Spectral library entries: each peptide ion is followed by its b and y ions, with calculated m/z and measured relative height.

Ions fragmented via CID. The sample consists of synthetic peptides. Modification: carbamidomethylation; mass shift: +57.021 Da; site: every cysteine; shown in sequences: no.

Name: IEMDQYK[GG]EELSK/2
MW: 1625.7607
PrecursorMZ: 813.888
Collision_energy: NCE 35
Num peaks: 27
234.145 3 y2
243.134 9 b2
347.229 10 y3
374.174 3 b3
476.271 15 y4
489.201 9 b4
505.761 2 y7²⁺
569.791 4 y8²⁺
605.314 34 y5
617.260 5 b5
627.304 10 y9²⁺
692.824 100 y10²⁺
697.319 1 b10²⁺
740.835 4 b11²⁺
757.346 49 y11²⁺
780.323 14 b6
847.452 37 y6
1010.515 42 y7
1022.461 15 b7
1138.574 21 y8
1151.504 14 b8
1253.601 27 y9
1280.546 9 b9
1384.641 19 y10
1393.630 16 b10
1480.662 7 b11
1513.684 1 y11

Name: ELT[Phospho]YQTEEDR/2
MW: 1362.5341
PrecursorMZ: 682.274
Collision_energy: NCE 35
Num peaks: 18
243.134 5 b2
290.146 17 y2
325.143 6 y5²⁺
389.172 1 y6²⁺
419.188 33 y3
424.148 6 b3
470.704 4 y7²⁺
548.231 33 y4
561.211 5 y8²⁺
587.211 6 b4
617.753 6 y9²⁺
649.279 100 y5
715.270 4 b5
777.337 64 y6
940.401 15 y7
945.360 1 b7
1121.415 12 y8
1189.430 2 b9

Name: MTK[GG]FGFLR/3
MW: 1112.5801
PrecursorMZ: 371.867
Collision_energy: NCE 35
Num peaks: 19
144.605 1 y2²⁺
175.119 9 y1
218.139 9 y3²⁺
233.095 16 b2
238.120 4 b3²⁺
246.650 8 y4²⁺
288.203 45 y2
311.655 30 b4²⁺
320.184 11 y5²⁺
340.165 10 b5²⁺
413.699 7 b6²⁺
435.271 31 y3
441.253 60 y6²⁺
475.233 6 b3
491.777 67 y7²⁺
492.293 100 y4
622.302 6 b4
639.361 11 y5
679.323 3 b5

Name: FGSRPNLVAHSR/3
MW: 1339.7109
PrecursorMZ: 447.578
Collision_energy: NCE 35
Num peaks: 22
175.119 3 y1
200.109 4 y3²⁺
205.097 1 b2
235.627 5 y4²⁺
262.151 4 y2
285.161 4 y5²⁺
330.167 3 b6²⁺
341.703 3 y6²⁺
386.709 14 b7²⁺
399.210 14 y3
436.243 100 b8²⁺
470.247 47 y4
471.761 13 b9²⁺
525.302 1 y9²⁺
540.291 3 b10²⁺
569.315 26 y5
597.329 39 y11²⁺
659.326 5 b6
682.399 2 y6
772.410 15 b7
871.478 3 b8
942.516 2 b9

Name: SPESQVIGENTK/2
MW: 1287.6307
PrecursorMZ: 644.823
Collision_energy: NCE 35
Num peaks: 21
185.092 2 b2
248.160 4 y2
314.135 12 b3
362.203 15 y3
401.167 6 b4
491.246 10 y4
529.225 19 b5
548.267 100 y5
552.780 5 y10²⁺
601.307 19 y11²⁺
628.294 39 b6
661.352 67 y6
741.378 36 b7
760.420 44 y7
798.399 5 b8
888.479 19 y8
927.442 12 b9
975.511 34 y9
1041.485 4 b10
1104.553 11 y10
1142.532 5 b11

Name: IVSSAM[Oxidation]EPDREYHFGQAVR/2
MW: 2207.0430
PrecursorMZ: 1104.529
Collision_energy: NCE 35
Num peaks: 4
631.823 100 y10²⁺
737.863 50 y12²⁺
977.495 25 y8
1262.639 75 y10

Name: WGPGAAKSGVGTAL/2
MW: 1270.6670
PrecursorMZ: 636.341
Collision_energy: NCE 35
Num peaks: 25
203.139 2 y2
244.108 2 b2
361.208 2 y4
398.182 2 b4
460.277 2 y5
469.219 18 b5
514.790 100 y12²⁺
517.298 5 y6
535.275 5 b12²⁺
540.257 12 b6
543.301 8 y13²⁺
570.793 20 b13²⁺
604.330 6 y7
668.352 7 b7
732.425 10 y8
755.383 2 b8
803.462 25 y9
812.405 2 b9
874.499 5 y10
911.473 12 b10
931.521 4 y11
968.495 3 b11
1028.573 5 y12
1069.542 5 b12
1085.595 3 y13

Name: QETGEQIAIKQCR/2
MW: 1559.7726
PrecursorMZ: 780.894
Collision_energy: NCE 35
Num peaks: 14
335.150 8 y2
416.178 8 b4
463.208 42 y3
508.787 17 y8²⁺
591.303 92 y4
601.819 8 y10²⁺
652.343 100 y11²⁺
704.387 42 y5
716.864 25 y12²⁺
775.424 58 y6
888.508 33 y7
970.484 17 b9
1016.567 33 y8
1303.679 8 y11

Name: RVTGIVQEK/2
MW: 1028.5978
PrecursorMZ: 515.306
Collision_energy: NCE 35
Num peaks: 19
147.113 4 y1
256.177 2 b2
276.155 20 y2
313.703 6 b6²⁺
357.224 8 b3
377.732 1 b7²⁺
387.721 4 y7²⁺
404.214 9 y3
414.246 13 b4
442.253 5 b8²⁺
503.282 22 y4
527.330 61 b5
616.366 2 y5
626.398 100 b6
673.388 4 y6
754.457 91 b7
774.436 7 y7
873.504 7 y8
883.500 67 b8